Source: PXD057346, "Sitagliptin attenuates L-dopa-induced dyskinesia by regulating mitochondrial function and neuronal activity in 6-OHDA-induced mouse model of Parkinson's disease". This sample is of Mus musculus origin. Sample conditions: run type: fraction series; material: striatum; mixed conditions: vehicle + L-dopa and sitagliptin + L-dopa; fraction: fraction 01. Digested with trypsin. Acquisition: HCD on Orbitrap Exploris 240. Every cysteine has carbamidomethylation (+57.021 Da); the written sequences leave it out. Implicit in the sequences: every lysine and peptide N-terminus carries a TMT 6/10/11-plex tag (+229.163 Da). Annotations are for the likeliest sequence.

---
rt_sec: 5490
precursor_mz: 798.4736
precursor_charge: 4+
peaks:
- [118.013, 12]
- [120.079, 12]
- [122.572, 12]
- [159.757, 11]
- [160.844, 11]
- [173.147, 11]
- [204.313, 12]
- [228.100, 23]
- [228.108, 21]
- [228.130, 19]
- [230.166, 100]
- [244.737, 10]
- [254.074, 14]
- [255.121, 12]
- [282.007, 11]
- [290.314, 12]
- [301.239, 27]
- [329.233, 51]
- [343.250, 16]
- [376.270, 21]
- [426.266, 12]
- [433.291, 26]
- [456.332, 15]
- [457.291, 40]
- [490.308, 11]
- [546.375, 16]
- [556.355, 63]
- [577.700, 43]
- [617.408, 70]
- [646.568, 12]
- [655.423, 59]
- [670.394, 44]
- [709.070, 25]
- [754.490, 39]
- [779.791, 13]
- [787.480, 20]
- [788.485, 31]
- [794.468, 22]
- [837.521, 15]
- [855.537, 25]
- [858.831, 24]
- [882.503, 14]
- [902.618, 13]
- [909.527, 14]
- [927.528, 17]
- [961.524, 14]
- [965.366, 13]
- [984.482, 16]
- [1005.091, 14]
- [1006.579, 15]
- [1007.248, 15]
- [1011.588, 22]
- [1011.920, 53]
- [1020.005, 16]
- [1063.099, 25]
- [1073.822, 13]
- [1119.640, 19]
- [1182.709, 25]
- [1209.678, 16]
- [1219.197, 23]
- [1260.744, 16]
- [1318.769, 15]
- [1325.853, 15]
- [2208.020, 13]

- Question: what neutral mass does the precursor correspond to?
  Subtract 1.00728 from the m/z and multiply the result by 4: 3189.865 Da.

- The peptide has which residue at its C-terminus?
  Lysine, written K.

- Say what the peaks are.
  230.166 -> intact tag; 617.408 -> y4; 556.355 -> b3; 655.423 -> b4; 329.233 -> b1; 670.394 -> y12 3+; 577.700 -> y10 3+; 457.291 -> b2; 754.490 -> b5; 301.239 -> a1; 433.291 -> y2; 855.537 -> b6; 1182.709 -> b9; 858.831 -> b17 3+; 1219.197 -> y16 2+; 376.270 -> y1; 228.130 -> internal QV; 1260.744 -> y8; 546.375 -> y3; 837.521 -> b6-H2O; 1005.091 -> y12 2+; 882.503 -> b18 3+; 909.527 -> b12 2+; 426.266 -> internal QVVV

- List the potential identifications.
  * VQVVVTVLDYDKIGKNDAIGK 0.99